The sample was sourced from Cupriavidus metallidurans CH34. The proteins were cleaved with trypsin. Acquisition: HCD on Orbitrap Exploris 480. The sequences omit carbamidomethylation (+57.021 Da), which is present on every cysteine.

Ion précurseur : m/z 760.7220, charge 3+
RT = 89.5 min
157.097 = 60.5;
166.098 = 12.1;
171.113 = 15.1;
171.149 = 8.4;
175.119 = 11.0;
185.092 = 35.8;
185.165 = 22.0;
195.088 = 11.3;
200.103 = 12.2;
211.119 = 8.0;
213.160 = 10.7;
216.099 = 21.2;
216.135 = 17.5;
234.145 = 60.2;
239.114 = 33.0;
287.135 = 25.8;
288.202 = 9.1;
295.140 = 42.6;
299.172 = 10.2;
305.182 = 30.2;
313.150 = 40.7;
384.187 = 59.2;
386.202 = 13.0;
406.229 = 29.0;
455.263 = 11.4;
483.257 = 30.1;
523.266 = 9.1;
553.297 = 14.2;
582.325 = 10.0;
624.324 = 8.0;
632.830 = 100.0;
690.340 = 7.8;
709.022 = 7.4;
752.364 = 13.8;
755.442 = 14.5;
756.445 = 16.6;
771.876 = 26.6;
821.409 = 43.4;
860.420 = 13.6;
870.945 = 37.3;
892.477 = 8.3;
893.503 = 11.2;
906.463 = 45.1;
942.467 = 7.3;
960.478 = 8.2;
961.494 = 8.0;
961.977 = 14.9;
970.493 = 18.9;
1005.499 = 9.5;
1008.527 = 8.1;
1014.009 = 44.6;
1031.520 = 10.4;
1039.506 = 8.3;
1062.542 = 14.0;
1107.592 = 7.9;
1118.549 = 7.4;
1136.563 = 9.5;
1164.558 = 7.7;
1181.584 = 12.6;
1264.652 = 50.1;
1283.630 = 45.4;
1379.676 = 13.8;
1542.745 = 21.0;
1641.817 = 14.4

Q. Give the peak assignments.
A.
234.145: y2+ +SK
305.182: y3+ +A
406.229: y4+ +T
553.297: y5+ +F
1264.652: y11+
632.830: y11++
1379.676: y12+ +D
690.340: y12++
1542.745: y13+ +Y
771.876: y13++
1641.817: y14+ +V
821.409: y14++
870.945: y15++ +V
906.463: y16++ +A
970.493: y17++ +Q
1014.009: y18++ +S
1062.542: y19++ +P
157.097: b2+ +GV
216.135: y2-H2O+
961.494: y17-H2O++
961.977: y17-NH3++
1005.499: y18-NH3++
171.113: internal AV
185.092: internal PS
200.103: internal QA
216.099: internal SQ
287.135: internal SQA
295.140: internal PSQ-H2O
299.172: internal QAV
313.150: internal PSQ
384.187: internal PSQA
386.202: internal SQAV
483.257: internal PSQAV
582.325: internal PSQAVV

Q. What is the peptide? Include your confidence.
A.
#1 GVPSQAVVYDPTRDELFTASK (near certain, 99%)

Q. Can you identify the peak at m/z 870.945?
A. The ion y15++ accounts for m/z 870.945: the last 15 residues (VVYDPTRDELFTASK), charge 2+.

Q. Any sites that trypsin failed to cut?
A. 1 missed, following R13.

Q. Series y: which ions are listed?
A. y2, y3, y4, y5, y11, y12, y13, y14, y15, y16, y17, y18 and y19.

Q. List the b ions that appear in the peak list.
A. b2.